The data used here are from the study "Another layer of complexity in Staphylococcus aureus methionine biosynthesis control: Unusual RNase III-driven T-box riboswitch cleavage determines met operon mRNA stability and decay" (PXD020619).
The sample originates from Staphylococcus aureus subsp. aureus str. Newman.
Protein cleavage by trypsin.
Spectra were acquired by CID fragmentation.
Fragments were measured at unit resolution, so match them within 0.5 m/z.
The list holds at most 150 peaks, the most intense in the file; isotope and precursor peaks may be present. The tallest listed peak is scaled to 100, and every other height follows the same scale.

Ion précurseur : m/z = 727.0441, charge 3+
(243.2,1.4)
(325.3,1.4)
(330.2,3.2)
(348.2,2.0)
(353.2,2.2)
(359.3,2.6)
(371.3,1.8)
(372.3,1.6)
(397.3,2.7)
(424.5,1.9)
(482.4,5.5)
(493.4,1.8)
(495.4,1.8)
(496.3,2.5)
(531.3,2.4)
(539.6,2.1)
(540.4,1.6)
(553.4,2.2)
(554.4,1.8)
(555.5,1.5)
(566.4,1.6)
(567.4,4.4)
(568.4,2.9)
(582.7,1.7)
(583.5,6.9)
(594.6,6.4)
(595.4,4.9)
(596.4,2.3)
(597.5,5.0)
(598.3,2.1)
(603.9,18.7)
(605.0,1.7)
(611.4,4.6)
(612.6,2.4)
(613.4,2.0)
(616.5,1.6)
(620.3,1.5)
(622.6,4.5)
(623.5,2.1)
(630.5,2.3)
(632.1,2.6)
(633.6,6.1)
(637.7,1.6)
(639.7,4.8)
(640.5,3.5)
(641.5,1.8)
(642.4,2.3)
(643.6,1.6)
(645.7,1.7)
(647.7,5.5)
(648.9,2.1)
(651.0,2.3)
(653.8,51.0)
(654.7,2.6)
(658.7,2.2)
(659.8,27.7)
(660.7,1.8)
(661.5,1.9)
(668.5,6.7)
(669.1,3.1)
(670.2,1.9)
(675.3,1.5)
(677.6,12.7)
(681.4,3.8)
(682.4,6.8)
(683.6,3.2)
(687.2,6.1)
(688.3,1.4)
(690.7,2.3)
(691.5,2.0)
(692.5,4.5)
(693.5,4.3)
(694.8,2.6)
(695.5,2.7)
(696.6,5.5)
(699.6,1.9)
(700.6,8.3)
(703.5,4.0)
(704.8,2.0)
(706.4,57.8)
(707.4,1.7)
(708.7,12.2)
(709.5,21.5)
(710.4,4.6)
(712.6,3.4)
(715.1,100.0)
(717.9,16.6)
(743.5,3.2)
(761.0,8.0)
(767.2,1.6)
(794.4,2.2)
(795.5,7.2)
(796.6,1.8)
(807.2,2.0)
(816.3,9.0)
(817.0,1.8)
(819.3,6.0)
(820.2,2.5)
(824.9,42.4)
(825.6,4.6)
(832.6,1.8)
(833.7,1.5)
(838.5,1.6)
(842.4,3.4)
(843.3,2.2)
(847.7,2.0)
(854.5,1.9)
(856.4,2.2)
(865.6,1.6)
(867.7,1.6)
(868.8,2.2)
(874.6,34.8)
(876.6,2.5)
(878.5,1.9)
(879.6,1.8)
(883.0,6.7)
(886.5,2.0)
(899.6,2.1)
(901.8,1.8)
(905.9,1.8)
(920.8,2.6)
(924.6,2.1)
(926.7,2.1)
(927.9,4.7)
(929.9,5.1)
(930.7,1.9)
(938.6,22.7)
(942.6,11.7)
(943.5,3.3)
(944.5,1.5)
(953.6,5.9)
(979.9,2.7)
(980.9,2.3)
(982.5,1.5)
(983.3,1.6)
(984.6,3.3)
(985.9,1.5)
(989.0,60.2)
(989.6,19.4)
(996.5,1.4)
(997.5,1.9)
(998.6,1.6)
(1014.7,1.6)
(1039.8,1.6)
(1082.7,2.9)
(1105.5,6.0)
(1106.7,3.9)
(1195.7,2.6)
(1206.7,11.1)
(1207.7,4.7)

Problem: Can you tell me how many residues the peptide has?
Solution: Number of residues: 19.

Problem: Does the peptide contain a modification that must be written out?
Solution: Yes, the peptide is modified: a heavy SILAC label on K13 and a heavy SILAC label on R19.

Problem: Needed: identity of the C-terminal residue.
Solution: R, that is, arginine.

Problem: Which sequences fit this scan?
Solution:
  TTTQVQELISDDK[Label:13C(6)15N(2)]VDEIAR[Label:13C(6)15N(4)] [99%]

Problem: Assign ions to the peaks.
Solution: y13^2 761.0; y14^2 +Q 824.9; y15^2 +V 874.6; y16^2 +Q 938.6; y17^2 +T 989.0; y17^3 659.8; y14-H2O^2 or y14-NH3^2 816.3